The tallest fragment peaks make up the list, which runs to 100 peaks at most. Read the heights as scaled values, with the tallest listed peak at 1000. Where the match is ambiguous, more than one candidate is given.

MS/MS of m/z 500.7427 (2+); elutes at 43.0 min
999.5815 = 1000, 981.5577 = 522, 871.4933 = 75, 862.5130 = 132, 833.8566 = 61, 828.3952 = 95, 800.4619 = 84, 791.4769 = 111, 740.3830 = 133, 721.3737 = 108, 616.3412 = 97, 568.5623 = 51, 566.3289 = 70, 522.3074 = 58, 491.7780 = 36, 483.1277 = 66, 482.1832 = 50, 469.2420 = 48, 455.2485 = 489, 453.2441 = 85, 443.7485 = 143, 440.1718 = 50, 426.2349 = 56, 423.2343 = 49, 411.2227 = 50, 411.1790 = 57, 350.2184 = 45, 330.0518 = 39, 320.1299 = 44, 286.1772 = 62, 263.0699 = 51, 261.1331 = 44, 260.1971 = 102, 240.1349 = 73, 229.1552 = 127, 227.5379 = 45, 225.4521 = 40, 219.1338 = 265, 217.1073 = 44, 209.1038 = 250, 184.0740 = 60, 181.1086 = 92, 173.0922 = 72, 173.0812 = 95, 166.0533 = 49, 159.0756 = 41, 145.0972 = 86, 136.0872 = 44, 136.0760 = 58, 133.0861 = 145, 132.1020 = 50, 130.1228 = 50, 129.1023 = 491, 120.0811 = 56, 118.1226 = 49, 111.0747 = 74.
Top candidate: TADM(ox)ISHPL
Certainty: strong
Elemental formula: C42H69N11O15S
Theoretical neutral mass: 999.4695 Da
Bond coverage: 5 of 8
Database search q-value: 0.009
Labelled peaks:
- 229.1552: y2
- 828.3952: y7
- 145.0972: a2
- 453.2441: y4
- 173.0922: b2
- 566.3289: y5
- 132.1020: y1

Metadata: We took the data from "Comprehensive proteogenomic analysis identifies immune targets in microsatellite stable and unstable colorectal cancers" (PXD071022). The biological source of the sample is Homo sapiens. Which protease was used? None; the peptides were measured undigested. Acquired on Orbitrap Ascend.